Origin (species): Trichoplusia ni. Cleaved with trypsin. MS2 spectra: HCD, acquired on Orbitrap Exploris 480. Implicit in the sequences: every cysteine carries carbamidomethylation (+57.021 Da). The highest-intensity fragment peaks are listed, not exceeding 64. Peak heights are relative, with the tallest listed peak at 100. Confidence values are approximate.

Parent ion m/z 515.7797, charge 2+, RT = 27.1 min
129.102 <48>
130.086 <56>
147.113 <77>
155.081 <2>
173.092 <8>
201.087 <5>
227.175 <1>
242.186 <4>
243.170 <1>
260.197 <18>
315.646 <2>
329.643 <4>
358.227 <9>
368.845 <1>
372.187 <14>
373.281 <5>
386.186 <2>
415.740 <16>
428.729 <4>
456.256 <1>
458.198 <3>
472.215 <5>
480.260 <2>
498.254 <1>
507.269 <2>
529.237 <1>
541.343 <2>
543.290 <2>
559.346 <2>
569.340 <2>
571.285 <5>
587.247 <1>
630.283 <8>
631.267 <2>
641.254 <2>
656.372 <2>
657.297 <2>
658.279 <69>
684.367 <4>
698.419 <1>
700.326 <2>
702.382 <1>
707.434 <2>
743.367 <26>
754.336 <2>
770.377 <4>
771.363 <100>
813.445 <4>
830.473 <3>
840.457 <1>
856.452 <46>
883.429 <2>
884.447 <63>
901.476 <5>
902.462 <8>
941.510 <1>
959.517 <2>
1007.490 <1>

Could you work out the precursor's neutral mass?
Taking the proton mass 1.00728 off the m/z and then multiplying by 2 gives 1029.545 Da.

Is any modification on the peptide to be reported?
No reportable modification.

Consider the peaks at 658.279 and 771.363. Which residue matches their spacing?
The two peaks differ by 113.084; this matches leucine or isoleucine (L/I), residue mass 113.084.

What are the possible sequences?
{"AEDRGELLK": 0.99}

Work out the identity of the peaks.
129.10 y_1-H2O
130.09 y_1-NH3
147.11 y_1
173.09 a_2
201.09 b_2
227.18 internal-LL
242.19 y_2-H2O
243.17 y_2-NH3
260.20 y_2
329.64 b_6²⁺
358.23 y_6²⁺
373.28 y_3
386.19 b_7²⁺
415.74 y_7²⁺
456.26 internal-RGEL
458.20 internal-EDRG
472.22 b_4
480.26 y_8²⁺
507.27 p-NH3²⁺
529.24 b_5
559.35 y_5
630.28 a_6
641.25 b_6-NH3
658.28 b_6
698.42 y_6-NH3
743.37 a_7
754.34 b_7-NH3
771.36 b_7
813.45 y_7-NH3
830.47 y_7
856.45 a_8
884.45 b_8
941.51 y_8-H2O
959.52 y_8

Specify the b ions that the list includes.
b2, b4, b5, b6, b7 and b8.